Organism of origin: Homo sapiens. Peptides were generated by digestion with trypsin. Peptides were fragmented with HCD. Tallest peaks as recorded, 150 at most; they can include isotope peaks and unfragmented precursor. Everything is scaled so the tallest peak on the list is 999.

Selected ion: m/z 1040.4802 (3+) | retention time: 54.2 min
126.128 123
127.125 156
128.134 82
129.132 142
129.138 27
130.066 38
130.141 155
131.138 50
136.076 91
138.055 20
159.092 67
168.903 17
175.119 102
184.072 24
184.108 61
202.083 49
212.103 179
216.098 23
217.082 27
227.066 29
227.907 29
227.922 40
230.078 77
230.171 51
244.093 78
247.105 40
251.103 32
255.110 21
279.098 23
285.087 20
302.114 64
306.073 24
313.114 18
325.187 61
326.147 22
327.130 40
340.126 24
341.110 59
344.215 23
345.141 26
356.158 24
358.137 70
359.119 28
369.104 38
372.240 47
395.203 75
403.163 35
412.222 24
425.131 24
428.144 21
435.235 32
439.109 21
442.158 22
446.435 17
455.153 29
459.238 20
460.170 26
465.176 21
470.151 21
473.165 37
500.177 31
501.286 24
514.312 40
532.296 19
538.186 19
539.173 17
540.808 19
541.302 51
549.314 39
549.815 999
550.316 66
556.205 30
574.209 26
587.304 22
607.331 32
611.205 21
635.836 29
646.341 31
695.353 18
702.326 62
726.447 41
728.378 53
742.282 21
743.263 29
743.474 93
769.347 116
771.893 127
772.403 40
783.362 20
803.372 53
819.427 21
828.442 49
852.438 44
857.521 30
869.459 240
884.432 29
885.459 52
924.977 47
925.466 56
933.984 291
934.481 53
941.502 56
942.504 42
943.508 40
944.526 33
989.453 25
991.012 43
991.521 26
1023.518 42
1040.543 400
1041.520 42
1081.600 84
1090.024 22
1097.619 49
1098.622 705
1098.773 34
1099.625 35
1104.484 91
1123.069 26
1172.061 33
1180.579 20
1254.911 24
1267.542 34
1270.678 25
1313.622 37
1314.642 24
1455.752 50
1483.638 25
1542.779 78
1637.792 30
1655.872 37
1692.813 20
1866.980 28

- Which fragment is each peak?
  126.13 [reporter ion], 127.13 [reporter ion], 128.13 [reporter ion], 129.13 [reporter ion], 129.14 [reporter ion], 130.14 [reporter ion], 131.14 [reporter ion], 136.08 [imm. Y], 159.09 [imm. W], 175.12 [y1], 184.11 [int NP-CO], 202.08 [a2], 212.10 [int NP], 216.10 [int TN], 217.08 [int DT], 230.08 [b2], 230.17 [whole tag], 244.09 [int DQ], 251.10 [int DY-CO], 279.10 [int DY], 302.11 [int WD], 325.19 [int PNL], 326.15 [int NPN], 327.13 [int GDPG], 340.13 [b3-H2O], 341.11 [b3-NH3], 345.14 [int QDT], 356.16 [int PGSN], 358.14 [b3], 359.12 [int DQD], 372.24 [y4++], 403.16 [int DTW], 412.22 [int PNLS], 455.15 [b4-H2O], 460.17 [int DQDT], 465.18 [int WDY], 473.17 [b4], 501.29 [y7++], 540.81 [y8-H2O++], 541.30 [y8-NH3++], 549.82 [y8++], 550.32 [y8++ 13C], 556.21 [b5-H2O], 574.21 [b5], 607.33 [y9++], 635.84 [y10++], 726.45 [y4-NH3], 728.38 [y12++], 742.28 [b6-H2O], 743.26 [b6-NH3], 743.47 [y4], 771.89 [y13++], 819.43 [y14-H2O++], 828.44 [y14++], 857.52 [y5], 885.46 [y15++], 924.98 [y16-H2O++], 925.47 [y16-NH3++], 933.98 [y16++], 934.48 [y16++ 13C], 991.01 [y17++], 991.52 [y17++ 13C], 1081.60 [y8-NH3], 1098.62 [y8], 1099.63 [y8 13C], 1123.07 [y19++], 1172.06 [y20-NH3++], 1180.58 [y20++], 1270.68 [y10], 1455.75 [y12], 1542.78 [y13], 1655.87 [y14], 1866.98 [y16]

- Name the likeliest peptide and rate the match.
  NDQDTWDYTNPNLSGQGDPGSNPNK[+229.1629]R, probability 0.99

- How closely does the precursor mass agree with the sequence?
  With a calculated m/z of 1040.4799, the error comes to +0.3 ppm.

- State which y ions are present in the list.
  y1, y4, y5, y7, y8, y9, y10, y12, y13, y14, y15, y16, y17, y19 and y20.